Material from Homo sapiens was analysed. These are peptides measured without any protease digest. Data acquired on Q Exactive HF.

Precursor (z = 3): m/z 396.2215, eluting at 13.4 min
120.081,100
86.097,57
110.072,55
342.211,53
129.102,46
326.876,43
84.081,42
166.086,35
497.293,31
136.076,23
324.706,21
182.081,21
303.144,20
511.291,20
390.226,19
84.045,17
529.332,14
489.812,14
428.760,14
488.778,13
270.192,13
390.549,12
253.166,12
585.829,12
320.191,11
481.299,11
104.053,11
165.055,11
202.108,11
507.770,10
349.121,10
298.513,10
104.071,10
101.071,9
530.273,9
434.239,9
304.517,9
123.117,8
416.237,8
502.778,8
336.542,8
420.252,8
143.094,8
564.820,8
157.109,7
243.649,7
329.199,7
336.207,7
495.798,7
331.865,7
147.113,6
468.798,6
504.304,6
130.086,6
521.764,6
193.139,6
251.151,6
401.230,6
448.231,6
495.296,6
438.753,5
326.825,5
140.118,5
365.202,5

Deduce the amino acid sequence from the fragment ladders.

The precursor's neutral mass is 1185.643 Da, given m/z 396.2215 and charge 3+.

The y series is read from the C-terminus and starts from water plus a proton (19.018):
y1 166.086: +147.068 = F
y2 303.144: +137.058 = H
y3 416.237: +113.093 = L/I
y4 530.273: +114.036 = N
The last y ion falls 656.38 short of MH+, which corresponds to a gap (residues unknown)

Here is the b series, read from the N-terminus and starting from a proton (1.007):
b2 270.192: +269.185 = a gap that could be L/I + R
b3 401.230: +131.038 = M
b4 529.332: +128.102 = K

From b 529.332, y 530.273 and the neutral mass: 128.05 = Q

Reading, N- to C-terminus: <gap 269.185>MKQNLHF (unresolved stretches are given as masses). Read L as L or I.

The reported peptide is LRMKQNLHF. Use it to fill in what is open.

- LR: calculated 269.185, observed 269.185
The whole peptide comes to 1185.644 Da, against 1185.643 measured.

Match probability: 99%
Fragment assignments: immonium Q-17 = 84.045; immonium K-17 = 84.081; immonium L/I = 86.097; immonium Q = 101.071; immonium M = 104.053; immonium H = 110.072; immonium F = 120.081; y1 = 166.086; internal LH = 251.151; b2-17 = 253.166; b2 = 270.192; y2 = 303.144; b5-18(2+) = 320.191; b5(2+) = 329.199; p-18(3+) = 390.226; p-17(3+) = 390.549; b3 = 401.230; y3 = 416.237; b7-17(2+) = 434.239; b8-17(2+) = 502.778; b8(2+) = 511.291; b4 = 529.332; y4 = 530.273